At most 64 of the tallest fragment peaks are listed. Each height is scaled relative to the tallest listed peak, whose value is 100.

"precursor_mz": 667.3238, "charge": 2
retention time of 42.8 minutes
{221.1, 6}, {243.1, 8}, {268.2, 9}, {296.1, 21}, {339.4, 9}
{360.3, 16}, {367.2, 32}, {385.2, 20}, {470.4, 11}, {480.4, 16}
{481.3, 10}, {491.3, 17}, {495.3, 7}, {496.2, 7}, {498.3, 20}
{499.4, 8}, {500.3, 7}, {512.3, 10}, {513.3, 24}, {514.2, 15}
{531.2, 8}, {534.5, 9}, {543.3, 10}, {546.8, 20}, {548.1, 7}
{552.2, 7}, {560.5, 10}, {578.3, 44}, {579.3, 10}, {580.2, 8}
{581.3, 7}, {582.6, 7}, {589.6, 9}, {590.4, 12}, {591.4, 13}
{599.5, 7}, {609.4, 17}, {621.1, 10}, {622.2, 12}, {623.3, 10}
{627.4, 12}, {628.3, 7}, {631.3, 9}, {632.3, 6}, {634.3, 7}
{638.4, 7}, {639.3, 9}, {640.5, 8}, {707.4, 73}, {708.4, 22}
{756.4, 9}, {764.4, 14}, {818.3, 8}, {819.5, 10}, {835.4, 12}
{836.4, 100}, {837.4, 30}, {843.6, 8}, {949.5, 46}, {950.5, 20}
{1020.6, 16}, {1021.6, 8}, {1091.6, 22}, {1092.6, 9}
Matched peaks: 360.3 is y3; 491.3 is y4; 578.3 is y5; 707.4 is y6; 836.4 is y7; 949.5 is y8; 1020.6 is y9; 1091.6 is y10; 243.1 is b2; 385.2 is b4; 498.3 is b5; 627.4 is b6; 756.4 is b7; 843.6 is b8; 818.3 is y7-H2O; 296.1 is b3-H2O; 367.2 is b4-H2O; 480.4 is b5-H2O; 609.4 is b6-H2O; 470.4 is a5; 499.4 is b5 isotope; 579.3 is y5 isotope; 708.4 is y6 isotope; 837.4 is y7 isotope; 950.5 is y8 isotope; 1021.6 is y9 isotope; 1092.6 is y10 isotope
Potential peptides:
1) EIAALEESMNAR, 99%
Monoisotopic mass: 1332.6344 Da; Bond coverage: 8 of 11; Residues whose order the peaks leave open: E1-I2, N10-R12

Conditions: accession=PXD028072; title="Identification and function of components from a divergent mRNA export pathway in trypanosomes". The sample is from Trypanosoma cruzi Dm28c. Affinity-purified proteins were run into 4–12% NuPAGE gel, silver-stained, excised and digested in-gel with trypsin; peptides were analysed by nano LC-MS/MS on C18 with an Orbitrap (data-dependent CID). Recorded for this sample: strain: Dm28c; genotype: wild type. Peptides were generated by digestion with trypsin. MS/MS acquired on LTQ Orbitrap XL ETD. Fragment masses are of low resolution, good to about 0.5 m/z.